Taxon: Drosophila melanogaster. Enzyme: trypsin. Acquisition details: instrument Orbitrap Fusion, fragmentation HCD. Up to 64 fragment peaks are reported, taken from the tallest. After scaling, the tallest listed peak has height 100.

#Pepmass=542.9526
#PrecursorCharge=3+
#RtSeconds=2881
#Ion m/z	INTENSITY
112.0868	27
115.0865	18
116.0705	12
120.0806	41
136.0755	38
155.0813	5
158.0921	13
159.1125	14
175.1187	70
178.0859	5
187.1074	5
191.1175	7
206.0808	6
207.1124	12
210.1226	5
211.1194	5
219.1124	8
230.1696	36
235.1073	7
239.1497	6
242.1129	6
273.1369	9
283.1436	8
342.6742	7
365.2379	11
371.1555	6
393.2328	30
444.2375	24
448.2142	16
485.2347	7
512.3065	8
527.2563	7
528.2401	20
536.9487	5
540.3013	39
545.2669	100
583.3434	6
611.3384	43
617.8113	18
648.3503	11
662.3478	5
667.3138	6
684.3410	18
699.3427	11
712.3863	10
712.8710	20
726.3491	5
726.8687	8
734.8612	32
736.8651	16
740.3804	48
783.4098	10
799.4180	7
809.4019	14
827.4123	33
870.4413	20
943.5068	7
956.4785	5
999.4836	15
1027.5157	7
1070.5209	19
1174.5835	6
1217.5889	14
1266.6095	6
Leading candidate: (tmt)-YFAESVRPGSER, probability 0.99
Modified residues: a TMT 6/10/11-plex tag on the N-terminus | Theoretical neutral mass: 1625.8365 Da | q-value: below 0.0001 | Precursor neutral mass: 1625.836 Da | Stretches of unproven order: V6-R7, G9-S10
Explained peaks: y1 175.1187; y4 448.2142; y5 545.2669; y5^2+ 273.1369; y8^2+ 444.2375; y11^2+ 617.8113; b1 393.2328; b2 540.3013; b3 611.3384; b4 740.3804; b5 827.4123; b10^2+ 662.3478; b11^2+ 726.8687; y1-NH3 158.0921; y5-H2O 527.2563; y5-NH3 528.2401; y6-NH3 684.3410; y6-NH3^2+ 342.6742; y7-NH3 783.4098; y8-NH3 870.4413; y9-NH3 999.4836; y10-NH3 1070.5209; y11-NH3 1217.5889; b5-H2O 809.4019; a1 365.2379; a2 512.3065; a3 583.3434; a4 712.3863; a5 799.4180; p-H2O^3+ 536.9487; int PG 155.0813; int SV-CO 159.1125; int SV 187.1074; int FA-CO 191.1175; int FA 219.1124; int PGS 242.1129; int PGSE 371.1555; R-NH3 immonium 112.0868; F immonium 120.0806; Y immonium 136.0755; whole tag 230.1696